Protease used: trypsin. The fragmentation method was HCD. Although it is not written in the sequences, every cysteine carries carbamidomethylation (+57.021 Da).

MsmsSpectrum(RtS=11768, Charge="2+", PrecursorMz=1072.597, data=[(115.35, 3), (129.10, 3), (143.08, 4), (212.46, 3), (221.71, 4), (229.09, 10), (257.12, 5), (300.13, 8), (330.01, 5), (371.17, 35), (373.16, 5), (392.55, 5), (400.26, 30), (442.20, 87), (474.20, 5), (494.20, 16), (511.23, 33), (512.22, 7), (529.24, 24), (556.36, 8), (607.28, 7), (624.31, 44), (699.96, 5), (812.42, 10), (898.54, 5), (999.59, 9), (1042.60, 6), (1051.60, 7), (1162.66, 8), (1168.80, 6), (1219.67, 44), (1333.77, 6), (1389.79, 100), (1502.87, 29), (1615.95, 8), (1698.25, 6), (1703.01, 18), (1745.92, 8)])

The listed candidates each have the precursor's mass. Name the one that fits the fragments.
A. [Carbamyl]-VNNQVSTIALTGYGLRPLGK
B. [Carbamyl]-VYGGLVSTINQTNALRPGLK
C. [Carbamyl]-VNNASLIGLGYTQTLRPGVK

Best fit: C
Ion types: b and y; matched: 3 for A, 1 for B and 16 for C.

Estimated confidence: firm
Matched peaks: [(129.10, "y1-H2O"), (143.08, "b1"), (229.09, "internal-NN"), (257.12, "b2"), (300.13, "internal-NNA"), (371.17, "b3"), (400.26, "y4"), (442.20, "b4"), (511.23, "b5-H2O"), (529.24, "b5"), (556.36, "y5"), (624.31, "b6-H2O"), (812.42, "b8"), (898.54, "y8"), (999.59, "y9"), (1162.66, "y10"), (1219.67, "y11"), (1389.79, "y13"), (1502.87, "y14"), (1615.95, "y15"), (1703.01, "y16")]